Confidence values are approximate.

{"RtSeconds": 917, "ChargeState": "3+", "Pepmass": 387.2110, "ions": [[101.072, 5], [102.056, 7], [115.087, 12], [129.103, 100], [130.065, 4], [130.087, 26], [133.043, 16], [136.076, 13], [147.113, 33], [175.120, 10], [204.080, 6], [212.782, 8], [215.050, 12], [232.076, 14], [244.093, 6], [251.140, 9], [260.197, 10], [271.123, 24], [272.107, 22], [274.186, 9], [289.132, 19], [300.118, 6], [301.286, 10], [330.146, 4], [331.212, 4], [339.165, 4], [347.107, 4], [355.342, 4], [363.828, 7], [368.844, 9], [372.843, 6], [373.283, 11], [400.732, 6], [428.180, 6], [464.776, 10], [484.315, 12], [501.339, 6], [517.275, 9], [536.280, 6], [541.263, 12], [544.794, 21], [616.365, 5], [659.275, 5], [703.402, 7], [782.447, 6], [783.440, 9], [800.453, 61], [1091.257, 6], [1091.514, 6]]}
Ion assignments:
101.07	imm. Q
129.10	y1-H2O
130.09	y1-NH3
133.04	imm. C(cam)
147.11	y1
204.08	a2
232.08	b2
244.09	internal-DQ
260.20	y2
289.13	internal-C[Carbamidomethyl]K
300.12	internal-PSD
330.15	b6++
373.28	y3
400.73	y7++
428.18	internal-PSDQ
464.78	y8++
484.32	y4-NH3
501.34	y4
536.28	y9-NH3++
541.26	internal-PSDQI
544.79	y9++
616.37	y5
659.28	b6
703.40	y6
782.45	y7-H2O
800.45	y7
Ranking:
1) AC[Carbamidomethyl]KPSDQILK (prob. 0.99)
Elemental formula: C49H86N14O16S | Calculated mass: 1158.6067 Da | Mass error: +3.9 ppm | Matched intensity: 67% | Cleavages seen: 9 of 9 | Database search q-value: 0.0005 | Organism: Homo sapiens | Order taken from the database: none

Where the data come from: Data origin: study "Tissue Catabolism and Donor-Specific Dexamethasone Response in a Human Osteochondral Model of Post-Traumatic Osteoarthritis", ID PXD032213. The origin of the sample is Homo sapiens. Sample details: material: articular cartilage; clinical group: normal (Collins grade 0-1); treatment: no treatment; time: 21 days culture; medium: low-glucose phenol red-free DMEM. Peptides were produced with trypsin as the protease. Instrument: Q Exactive HF-X; fragmentation: HCD.